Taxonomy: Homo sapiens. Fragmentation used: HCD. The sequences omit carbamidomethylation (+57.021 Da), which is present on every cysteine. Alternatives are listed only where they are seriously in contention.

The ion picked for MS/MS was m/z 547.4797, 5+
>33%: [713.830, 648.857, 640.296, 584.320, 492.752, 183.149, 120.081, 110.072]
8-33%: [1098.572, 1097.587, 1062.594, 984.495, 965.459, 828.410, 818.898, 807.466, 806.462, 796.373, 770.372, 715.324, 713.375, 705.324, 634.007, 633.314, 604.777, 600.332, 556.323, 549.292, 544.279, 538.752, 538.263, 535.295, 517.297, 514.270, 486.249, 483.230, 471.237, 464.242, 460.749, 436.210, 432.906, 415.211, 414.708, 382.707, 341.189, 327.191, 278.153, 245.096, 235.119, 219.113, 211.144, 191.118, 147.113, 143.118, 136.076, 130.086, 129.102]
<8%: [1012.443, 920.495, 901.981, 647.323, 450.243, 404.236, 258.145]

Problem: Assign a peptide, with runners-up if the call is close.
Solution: IYHGIPM[Oxidation]VGIPLFADQHDNIAHMK
Match confidence: confident

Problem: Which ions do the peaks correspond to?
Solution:
147.11  y1
278.15  y2
415.21  y3
486.25  y4
713.38  y6
965.46  y8
483.23  y8++
604.78  y10++
640.30  y11++
713.83  y12++
770.37  y13++
818.90  y14++
471.24  b4
584.32  b5
341.19  b6++
828.41  b7
414.71  b7++
464.24  b8++
984.50  b9
492.75  b9++
1097.59  b10
549.29  b10++
129.10  y1-H2O
130.09  y1-NH3
538.26  y9-H2O++
538.75  y9-NH3++
920.50  b9-CH4SO
556.32  a5
183.15  int. IP-CO
191.12  int. FA-CO
211.14  int. IP
219.11  int. FA
245.10  int. PM[Oxidation]
514.27  int. PM[Oxidation]VGI
544.28  int. PLFAD
110.07  imm H
120.08  imm F
136.08  imm Y

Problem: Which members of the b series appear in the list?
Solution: b4, b5, b6, b7, b8, b9 and b10.

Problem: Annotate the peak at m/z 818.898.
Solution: Ion y14++ is the peak at m/z 818.898: the last 14 residues (PLFADQHDNIAHMK), charge 2+.

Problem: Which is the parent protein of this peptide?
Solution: UDP-glucuronosyltransferase 2B15 (UGT2B15, P54855), residues 385 to 408 (shared; other genes: 1).

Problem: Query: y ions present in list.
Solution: y1, y2, y3, y4, y6, y8, y10, y11, y12, y13 and y14.